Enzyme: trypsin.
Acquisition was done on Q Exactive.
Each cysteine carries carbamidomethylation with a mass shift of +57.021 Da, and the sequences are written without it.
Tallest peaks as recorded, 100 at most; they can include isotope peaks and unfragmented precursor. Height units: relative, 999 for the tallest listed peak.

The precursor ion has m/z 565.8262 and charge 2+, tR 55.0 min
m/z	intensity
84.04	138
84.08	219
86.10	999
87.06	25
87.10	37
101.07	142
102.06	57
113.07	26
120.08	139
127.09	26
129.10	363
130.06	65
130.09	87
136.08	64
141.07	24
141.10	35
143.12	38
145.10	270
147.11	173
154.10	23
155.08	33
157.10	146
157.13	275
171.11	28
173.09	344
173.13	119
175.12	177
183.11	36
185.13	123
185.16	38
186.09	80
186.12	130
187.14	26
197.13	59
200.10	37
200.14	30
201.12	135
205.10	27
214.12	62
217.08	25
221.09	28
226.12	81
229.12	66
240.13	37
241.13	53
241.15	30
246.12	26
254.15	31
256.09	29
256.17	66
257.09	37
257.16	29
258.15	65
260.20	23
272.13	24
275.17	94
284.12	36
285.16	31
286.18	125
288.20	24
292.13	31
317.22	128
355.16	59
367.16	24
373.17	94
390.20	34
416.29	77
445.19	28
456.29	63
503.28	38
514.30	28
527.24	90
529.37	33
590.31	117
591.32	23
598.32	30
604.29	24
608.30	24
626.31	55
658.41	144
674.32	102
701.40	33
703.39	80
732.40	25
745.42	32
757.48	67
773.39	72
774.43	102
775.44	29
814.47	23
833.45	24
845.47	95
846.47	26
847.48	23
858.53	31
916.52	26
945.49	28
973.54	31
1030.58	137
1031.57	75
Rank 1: TALAALSLDQK
Estimated confidence: 0.99
Elemental formula: C49H87N13O17
Calculated monoisotopic mass: 1129.6343 Da
Residues the ladder does not order: T1-A2
Matched peaks: 147.11 = y1+, 275.17 = y2+, 390.20 = y3+, 503.28 = y4+, 590.31 = y5+, 703.39 = y6+, 774.43 = y7+, 845.47 = y8+, 173.09 = b2+, 286.18 = b3+, 129.10 = y1-H2O+, 130.09 = y1-NH3+, 257.16 = y2-H2O+, 258.15 = y2-NH3+, 373.17 = y3-NH3+, 155.08 = b2-H2O+, 145.10 = a2+, 256.17 = ALA internal, 84.04 = imm. Q-NH3, 84.08 = imm. K-NH3, 86.10 = imm. L/I, 101.07 = imm. Q, 87.10 = imm. L/I 13C, 591.32 = y5+ 13C, 775.44 = y7+ 13C, 846.47 = y8+ 13C, 847.48 = y8+ 13C2
Probable second peptide in the scan: VGDTVEIVGLK [z=2] - 157.10 = b2+, 260.20 = y2+, 272.13 = b3+, 317.22 = y3+, 416.29 = y4+, 529.37 = y5+, 658.41 = y6+, 757.48 = y7+, 858.53 = y8+, 1030.58 = y10+